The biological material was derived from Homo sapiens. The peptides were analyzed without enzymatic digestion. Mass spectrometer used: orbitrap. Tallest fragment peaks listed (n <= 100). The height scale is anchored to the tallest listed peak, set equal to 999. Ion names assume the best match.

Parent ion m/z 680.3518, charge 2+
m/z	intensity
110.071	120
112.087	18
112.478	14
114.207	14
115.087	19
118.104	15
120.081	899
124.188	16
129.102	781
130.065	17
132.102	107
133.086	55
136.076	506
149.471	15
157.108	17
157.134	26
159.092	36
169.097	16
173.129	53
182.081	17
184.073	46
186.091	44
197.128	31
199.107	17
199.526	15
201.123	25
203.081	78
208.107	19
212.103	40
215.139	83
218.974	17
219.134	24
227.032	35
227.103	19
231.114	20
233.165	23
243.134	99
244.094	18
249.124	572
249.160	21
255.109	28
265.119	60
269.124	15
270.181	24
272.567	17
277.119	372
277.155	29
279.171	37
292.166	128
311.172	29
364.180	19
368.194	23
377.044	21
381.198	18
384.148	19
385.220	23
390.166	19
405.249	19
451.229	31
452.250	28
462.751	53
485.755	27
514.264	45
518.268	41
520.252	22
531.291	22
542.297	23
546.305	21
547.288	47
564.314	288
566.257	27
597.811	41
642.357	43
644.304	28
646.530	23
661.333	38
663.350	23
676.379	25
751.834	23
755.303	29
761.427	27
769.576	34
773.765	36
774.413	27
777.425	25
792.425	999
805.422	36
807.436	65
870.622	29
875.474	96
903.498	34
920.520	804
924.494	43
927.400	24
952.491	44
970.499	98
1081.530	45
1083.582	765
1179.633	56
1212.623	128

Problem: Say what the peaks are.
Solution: 132.102: y1 | 279.171: y2 | 564.314: y4 | 792.425: y6 | 920.520: y7 | 1083.582: y8 | 542.297: y8++ | 1212.623: y9 | 277.119: b2 | 952.491: b7 | 1081.530: b8 | 546.305: y4-H2O | 547.288: y4-NH3 | 661.333: y5-H2O | 774.413: y6-H2O | 903.498: y7-NH3 | 452.250: y7-NH3++ | 597.811: y9-H2O++ | 663.350: b5-H2O | 249.124: a2 | 924.494: a7 | 292.166: int YK | 385.220: int LDR | 405.249: int YKL | 514.264: int LDRE | 112.087: immonium R-NH3 | 120.081: immonium F | 136.076: immonium Y

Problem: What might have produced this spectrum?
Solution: FEYKLDREFL
Confidence in the match: high

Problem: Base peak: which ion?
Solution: The annotation at m/z 792.425 is y6, which stands for the last 6 residues (LDREFL), charge 1+.

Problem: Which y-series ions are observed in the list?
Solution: y1, y2, y4, y6, y7, y8 and y9.